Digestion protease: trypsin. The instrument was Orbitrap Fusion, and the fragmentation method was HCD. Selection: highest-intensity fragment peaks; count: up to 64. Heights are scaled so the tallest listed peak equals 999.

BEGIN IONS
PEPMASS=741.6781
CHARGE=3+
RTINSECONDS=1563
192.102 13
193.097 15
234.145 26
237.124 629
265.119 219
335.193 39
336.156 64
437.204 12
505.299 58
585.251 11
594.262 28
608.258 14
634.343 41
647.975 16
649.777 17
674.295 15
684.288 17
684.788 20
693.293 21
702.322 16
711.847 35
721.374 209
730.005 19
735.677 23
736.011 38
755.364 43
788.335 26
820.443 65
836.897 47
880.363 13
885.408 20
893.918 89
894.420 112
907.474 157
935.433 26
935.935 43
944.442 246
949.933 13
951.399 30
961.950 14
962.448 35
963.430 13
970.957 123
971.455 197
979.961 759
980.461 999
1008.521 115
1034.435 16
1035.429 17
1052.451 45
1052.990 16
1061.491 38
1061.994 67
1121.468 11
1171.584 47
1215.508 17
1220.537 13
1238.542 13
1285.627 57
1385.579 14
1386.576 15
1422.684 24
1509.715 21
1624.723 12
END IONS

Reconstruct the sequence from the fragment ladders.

Precursor m/z = 741.6781, charge = 3+, neutral mass = 2222.012 Da.

The y series is read from the C-terminus and starts from water plus a proton (19.018):
y2 234.145: +215.127 = perhaps K + S (order unknown)
y3 335.193: +101.048 = T
y5 505.299: +170.106 = perhaps A + V, or G + L/I (order unknown)
y6 634.343: +129.044 = E
y7 721.374: +87.031 = S
y8 820.443: +99.069 = V
y9 907.474: +87.031 = S
y10 1008.521: +101.047 = T
y11 1171.584: +163.063 = Y
y12 1285.627: +114.043 = N
y13 1422.684: +137.057 = H
y14 1509.715: +87.031 = S
The gap from the last y ion to the whole peptide (MH+) is 713.30, which corresponds to an unresolved gap

The b-ion series, read from the N-terminus, with a start of 1.007 (one proton):
b2 265.119: +264.112 = perhaps T + Y (order unknown)
b3 336.156: +71.037 = A
b4 437.204: +101.048 = T
b? 1052.451: +615.247 = an unresolved gap
b? 1215.508: +163.057 = Y

From b 437.204, y 1509.715 and the neutral mass: 277.11 = perhaps N + Y (order unknown)

Sequence with mass gaps: <264.112>AT<277.11>SHNYTSVSE<170.106>T<215.127>.

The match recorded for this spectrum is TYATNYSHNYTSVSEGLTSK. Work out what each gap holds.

264.112 = TY (calculated 264.111)
277.11 = NY (calculated 277.106)
170.106 = GL (calculated 170.106)
215.127 = SK (calculated 215.127)
Whole peptide: calculated 2222.013 Da, measured 2222.012.

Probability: 0.99
Labelled peaks: y2 (234.145), y3 (335.193), y5 (505.299), y6 (634.343), y7 (721.374), y8 (820.443), y9 (907.474), y10 (1008.521), y11 (1171.584), y12 (1285.627), y13 (1422.684), y13²⁺ (711.847), y14 (1509.715), y14²⁺ (755.364), y15²⁺ (836.897), y16²⁺ (893.918), y17²⁺ (944.442), y18²⁺ (979.961), y19²⁺ (1061.491), b2 (265.119), b3 (336.156), b4 (437.204), b9 (1052.451), b10 (1215.508), b10²⁺ (608.258), y16-NH3²⁺ (885.408), y17-H2O²⁺ (935.433), y17-NH3²⁺ (935.935), y18-H2O²⁺ (970.957), y18-NH3²⁺ (971.455), b9-H2O (1034.435), b11-H2O²⁺ (649.777), b12-H2O (1385.579), b12-H2O²⁺ (693.293), a2 (237.124), precursor-H2O³⁺ (735.677), precursor-NH3³⁺ (736.011), y16²⁺+i (894.420), y18²⁺+i (980.461), y19²⁺+i (1061.994), b12-H2O+i (1386.576)